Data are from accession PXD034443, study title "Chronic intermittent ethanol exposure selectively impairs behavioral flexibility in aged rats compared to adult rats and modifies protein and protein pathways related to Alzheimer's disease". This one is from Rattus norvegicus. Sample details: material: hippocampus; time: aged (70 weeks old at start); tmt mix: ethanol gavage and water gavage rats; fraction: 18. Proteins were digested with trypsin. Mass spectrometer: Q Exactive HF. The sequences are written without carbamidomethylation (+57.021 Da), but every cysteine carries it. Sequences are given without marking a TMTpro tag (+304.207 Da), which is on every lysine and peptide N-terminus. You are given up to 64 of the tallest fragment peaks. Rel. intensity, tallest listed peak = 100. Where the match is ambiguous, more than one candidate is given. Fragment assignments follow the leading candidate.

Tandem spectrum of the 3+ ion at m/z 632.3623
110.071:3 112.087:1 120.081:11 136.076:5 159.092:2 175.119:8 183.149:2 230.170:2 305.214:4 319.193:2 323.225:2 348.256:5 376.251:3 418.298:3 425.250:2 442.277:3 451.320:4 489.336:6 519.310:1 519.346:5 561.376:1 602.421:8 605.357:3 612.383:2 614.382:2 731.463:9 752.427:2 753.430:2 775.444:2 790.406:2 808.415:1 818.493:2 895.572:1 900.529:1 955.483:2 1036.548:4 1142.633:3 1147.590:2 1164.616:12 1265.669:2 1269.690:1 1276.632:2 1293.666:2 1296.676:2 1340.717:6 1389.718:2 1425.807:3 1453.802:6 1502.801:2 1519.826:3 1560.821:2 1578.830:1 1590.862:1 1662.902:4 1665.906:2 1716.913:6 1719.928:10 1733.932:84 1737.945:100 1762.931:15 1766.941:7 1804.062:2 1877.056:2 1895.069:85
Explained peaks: 112.087 = Imm-R-NH3 | 175.119 = y1 | 305.214 = whole tag | 348.256 = a1 | 376.251 = b1 | 425.250 = y4-NH3 | 442.277 = y4 | 489.336 = b2 | 602.421 = b3 | 612.383 = y6 | 895.572 = y9 | 1142.633 = y11 | 1276.632 = y12-NH3 | 1293.666 = y12 | 1340.717 = b10 | 1389.718 = y13-NH3 | 1425.807 = a11 | 1453.802 = b11 | 1502.801 = y14-NH3 | 1519.826 = y14 | 1895.069 = precursor
Candidate: ALLESCGLLGLPLGR and a sodium ion in place of a proton (+21.982 Da), position not fixed by the fragments (confidence 40%) or none of these (confidence 60%)
Precursor neutral mass: 1894.065 Da